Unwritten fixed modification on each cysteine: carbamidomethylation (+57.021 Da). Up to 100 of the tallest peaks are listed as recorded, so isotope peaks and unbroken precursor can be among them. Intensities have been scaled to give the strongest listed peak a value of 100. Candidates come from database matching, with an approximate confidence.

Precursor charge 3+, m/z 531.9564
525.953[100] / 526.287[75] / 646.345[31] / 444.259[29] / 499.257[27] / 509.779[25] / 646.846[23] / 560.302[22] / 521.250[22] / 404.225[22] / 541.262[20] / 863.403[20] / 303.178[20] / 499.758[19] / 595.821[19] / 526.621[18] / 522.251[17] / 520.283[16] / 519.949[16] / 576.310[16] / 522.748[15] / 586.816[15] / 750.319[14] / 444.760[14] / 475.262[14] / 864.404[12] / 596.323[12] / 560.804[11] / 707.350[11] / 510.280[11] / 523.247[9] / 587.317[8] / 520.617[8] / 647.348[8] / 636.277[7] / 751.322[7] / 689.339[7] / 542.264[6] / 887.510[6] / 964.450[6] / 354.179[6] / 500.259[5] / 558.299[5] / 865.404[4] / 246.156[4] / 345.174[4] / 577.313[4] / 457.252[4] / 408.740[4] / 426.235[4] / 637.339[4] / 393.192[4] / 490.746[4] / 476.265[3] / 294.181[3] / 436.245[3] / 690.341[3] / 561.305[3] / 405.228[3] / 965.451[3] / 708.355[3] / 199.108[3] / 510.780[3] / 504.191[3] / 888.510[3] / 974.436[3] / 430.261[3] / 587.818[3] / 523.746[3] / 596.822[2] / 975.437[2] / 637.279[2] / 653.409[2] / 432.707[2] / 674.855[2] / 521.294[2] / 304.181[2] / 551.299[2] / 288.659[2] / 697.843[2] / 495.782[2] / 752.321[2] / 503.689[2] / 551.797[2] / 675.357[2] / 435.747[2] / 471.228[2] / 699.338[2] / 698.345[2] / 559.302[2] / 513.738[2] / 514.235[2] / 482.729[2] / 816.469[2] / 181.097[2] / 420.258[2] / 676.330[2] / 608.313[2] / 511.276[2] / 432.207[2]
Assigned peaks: precursor-H2O 3+ at 525.95, precursor-H2O 3+ iso1 at 526.29, b12 2+ at 646.35, b8 2+ at 444.26, b9 2+ at 509.78, b12 2+ iso1 at 646.85, b10 2+ at 560.30, y4 at 404.23, y3 at 303.18, b11 2+ at 595.82, precursor-H2O 3+ iso2 at 526.62, y6 at 576.31, b11-H2O 2+ at 586.82, b8 2+ iso1 at 444.76, y5 at 475.26, b11 2+ iso1 at 596.32, b10 2+ iso1 at 560.80, y7 at 707.35, b9 2+ iso1 at 510.28, b11-H2O 2+ iso1 at 587.32, b12 2+ iso2 at 647.35, y7-H2O at 689.34, b8 at 887.51, y7 2+ at 354.18, y6-H2O at 558.30, y2 at 246.16, y7-H2O 2+ at 345.17, y6 iso1 at 577.31, y5-H2O at 457.25, b7 2+ at 408.74, b12-H2O 2+ at 637.34, y5 iso1 at 476.27, y7-H2O iso1 at 690.34, b10 2+ iso2 at 561.31, y4 iso1 at 405.23, y7 iso1 at 708.36, b9 2+ iso2 at 510.78, b8 iso1 at 888.51, b11-H2O 2+ iso2 at 587.82, b11 2+ iso2 at 596.82, b6 at 653.41, b13 2+ at 674.86, y3 iso1 at 304.18, b10-H2O 2+ at 551.30, y6 2+ at 288.66, b10-H2O 2+ iso1 at 551.80, b13 2+ iso1 at 675.36, b8-NH3 2+ at 435.75, y9 2+ at 471.23, y6-H2O iso1 at 559.30, b7 at 816.47
Best match: LVRGVQYAMTATGAR
Confidence: confident
Mods: none
Elemental formula: C68H116N22O20S
Calculated mass: 1592.8457 Da
Precursor mass error: +1.0 ppm
Measured neutral mass: 1592.847 Da
Order taken from the database: L1-Q6, A14-R15

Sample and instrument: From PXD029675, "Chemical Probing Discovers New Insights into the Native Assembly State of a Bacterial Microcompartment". organism=Salmonella enterica subsp. enterica serovar Typhimurium str. LT2. Experimental condition: strain: LT2; treatment: DSSO cross-linker. enzyme=trypsin. For these measurements the instrument was Orbitrap Fusion Lumos and fragmentation was done by CID.